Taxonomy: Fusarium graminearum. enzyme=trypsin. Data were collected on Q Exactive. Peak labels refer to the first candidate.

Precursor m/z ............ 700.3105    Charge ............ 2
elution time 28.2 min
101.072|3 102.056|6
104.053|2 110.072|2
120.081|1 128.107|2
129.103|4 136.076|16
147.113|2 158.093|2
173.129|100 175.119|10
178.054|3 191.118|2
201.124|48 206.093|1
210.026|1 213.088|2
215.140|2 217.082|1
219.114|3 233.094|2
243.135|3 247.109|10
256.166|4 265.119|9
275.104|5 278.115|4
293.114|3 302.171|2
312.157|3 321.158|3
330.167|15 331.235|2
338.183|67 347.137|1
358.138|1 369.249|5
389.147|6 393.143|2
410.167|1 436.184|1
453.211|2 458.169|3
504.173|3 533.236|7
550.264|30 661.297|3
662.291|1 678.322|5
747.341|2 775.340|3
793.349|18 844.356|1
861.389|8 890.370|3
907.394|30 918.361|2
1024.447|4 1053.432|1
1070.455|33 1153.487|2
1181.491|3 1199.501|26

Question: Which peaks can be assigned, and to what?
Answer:
y1 +R: 175.119
y2 +Y: 338.183
y3 +D: 453.211
y4 +P: 550.264
y5 +Q: 678.322
y6 +S(+27.99): 793.349
y7 +N: 907.394
y8 +Y: 1070.455
y9 +E: 1199.501
b2 +SL: 201.124
b3 +E: 330.167
y1-17: 158.093
y2-17: 321.158
y3-17: 436.184
y4-17: 533.236
y5-17: 661.297
y6-18: 775.340
y7-17: 890.370
y8-17: 1053.432
y9-18: 1181.491
b3-18: 312.157
a2: 173.129
a3: 302.171
int. PD: 213.088
int. LE-28: 215.140
int. LE: 243.135
int. EY-28: 265.119
int. EY-18: 275.104
int. YN: 278.115
int. EY: 293.114
int. NS(+27.99)Q: 358.138
int. YNS(+27.99): 393.143
Q immonium: 101.072
E immonium: 102.056
Y immonium: 136.076

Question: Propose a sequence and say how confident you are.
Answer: {"SLEYNS(+27.99)QPDYR": "probable"}

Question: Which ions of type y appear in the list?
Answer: y1, y2, y3, y4, y5, y6, y7, y8 and y9.

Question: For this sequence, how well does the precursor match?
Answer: Error +0.9 ppm vs. calculated m/z 700.3099.

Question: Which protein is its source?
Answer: Ketol-acid reductoisomerase, mitochondrial (FUG_LOCUS35183, A0A4E9E472, Gibberella zeae), residues 378 to 388.

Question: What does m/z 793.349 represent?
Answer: m/z 793.349 = y6; the last 6 residues (SQPDYR), charge 1+.